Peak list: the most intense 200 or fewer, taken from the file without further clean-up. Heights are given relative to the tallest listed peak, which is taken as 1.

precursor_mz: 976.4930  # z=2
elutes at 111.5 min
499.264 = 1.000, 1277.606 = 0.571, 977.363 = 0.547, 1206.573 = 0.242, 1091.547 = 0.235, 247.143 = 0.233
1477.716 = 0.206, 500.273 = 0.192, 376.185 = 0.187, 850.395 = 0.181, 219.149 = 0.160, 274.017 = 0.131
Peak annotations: 219.149 a2, 247.143 b2, 376.185 b3, 850.395 y7, 1091.547 y9, 1206.573 y10, 1277.606 y11, 1477.716 y13
Possible sequences:
- VFEVSLADLQNDEVAFR (good)
Elemental formula: C87H134N22O29
Theoretical neutral mass: 1950.9687 Da
Mass error: +1.4 ppm
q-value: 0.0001
Organism: Homo sapiens
Measured neutral mass: 1950.971 Da
Order not shown by the fragments: V1-F2, S5-L6, L9-Q10, N11-R17

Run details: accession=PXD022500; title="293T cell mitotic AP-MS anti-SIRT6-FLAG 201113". Sample source (organism): Homo sapiens. The study asks how SIRT6 and the anaphase-promoting complex (APC/C) regulate each other during mitosis. HEK293T cells stably expressing FLAG-tagged SIRT6 or an empty vector were arrested in mitosis with paclitaxel, and anti-FLAG immunoprecipitates were analysed by affinity purification mass spectrometry to find SIRT6 interaction partners. Proteolysis: trypsin. Instrument and fragmentation method: Q Exactive HF, HCD.